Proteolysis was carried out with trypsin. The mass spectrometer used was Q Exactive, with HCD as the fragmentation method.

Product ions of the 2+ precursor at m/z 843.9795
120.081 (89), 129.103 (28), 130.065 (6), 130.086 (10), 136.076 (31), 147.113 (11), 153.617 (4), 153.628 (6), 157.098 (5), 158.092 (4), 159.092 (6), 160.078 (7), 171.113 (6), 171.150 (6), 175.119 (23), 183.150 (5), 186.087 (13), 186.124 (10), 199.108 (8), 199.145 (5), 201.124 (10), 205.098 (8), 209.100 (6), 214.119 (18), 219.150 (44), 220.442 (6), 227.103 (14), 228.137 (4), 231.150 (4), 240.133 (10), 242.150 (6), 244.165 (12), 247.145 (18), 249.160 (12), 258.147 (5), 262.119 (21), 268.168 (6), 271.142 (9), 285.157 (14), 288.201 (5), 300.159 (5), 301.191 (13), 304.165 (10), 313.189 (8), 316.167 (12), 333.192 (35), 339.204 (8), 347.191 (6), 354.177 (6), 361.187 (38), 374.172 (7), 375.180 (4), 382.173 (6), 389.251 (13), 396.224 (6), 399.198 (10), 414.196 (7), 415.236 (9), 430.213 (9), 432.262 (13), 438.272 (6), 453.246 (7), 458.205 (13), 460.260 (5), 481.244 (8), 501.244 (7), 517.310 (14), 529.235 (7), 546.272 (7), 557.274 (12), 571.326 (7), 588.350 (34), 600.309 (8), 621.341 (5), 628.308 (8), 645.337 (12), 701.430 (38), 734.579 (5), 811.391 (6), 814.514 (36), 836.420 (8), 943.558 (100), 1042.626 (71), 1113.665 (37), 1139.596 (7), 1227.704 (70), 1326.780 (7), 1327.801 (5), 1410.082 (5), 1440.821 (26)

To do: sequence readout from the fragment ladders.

Precursor m/z 843.9795 at 2+ works out to 1685.944 Da neutral mass.

With water plus a proton (19.018) as the starting point, the y ladder from the C-terminus reads:
y1 175.119: +156.101 = R
y2 288.201: +113.082 = L/I
y3 389.251: +101.050 = T
y4 517.310: +128.059 = Q
y5 588.350: +71.040 = A
y6 701.430: +113.080 = L/I
y7 814.514: +113.084 = L/I
y8 943.558: +129.044 = E
y9 1042.626: +99.068 = V
y10 1113.665: +71.039 = A
y11 1227.704: +114.039 = N
y12 1326.780: +99.076 = V
y(n) 1440.821: +114.041 = perhaps N, or G + G
Mass difference, last y ion to MH+: 246.13 = a mass that would fit F + V

Reading from the N-terminal end, the b series starts at a proton (1.007):
b2 247.145: +246.138 = a mass that would fit F + V
b3 304.165: +57.020 = G
b4 361.187: +57.022 = G
b5 460.260: +99.073 = V
b7 645.337: +185.077 = a mass that would fit A + N, or G + Q

The steps fix (246.138 Da)GGVNAVELLAQTLR, where a mass stands for residues that they leave open. Any L could be I.

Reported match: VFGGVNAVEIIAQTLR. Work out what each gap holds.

246.138 = VF (calculated 246.137)
Whole peptide: calculated 1685.946 Da, measured 1685.944.

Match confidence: confident
Peak labels:
ion	m/z
y1	175.119
y2	288.201
y3	389.251
y4	517.310
y5	588.350
y6	701.430
y7	814.514
y8	943.558
y9	1042.626
y10	1113.665
y11	1227.704
y12	1326.780
y14	1440.821
b2	247.145
b3	304.165
b4	361.187
b5	460.260
b7	645.337
y1-NH3	158.092
y5-NH3	571.326
b6-NH3	557.274
b7-NH3	628.308
a2	219.150
a4	333.192
a5	432.262
int(GV-CO)	129.103
int(GV)	157.098
int(AV)	171.113
int(NA)	186.087
int(VN-CO)	186.124
int(FG)	205.098
int(VN)	214.119
int(FGG)	262.119
int(GVN)	271.142
int(VNA)	285.157
int(IAQ)	313.189
int(NAVE)	414.196
imm F	120.081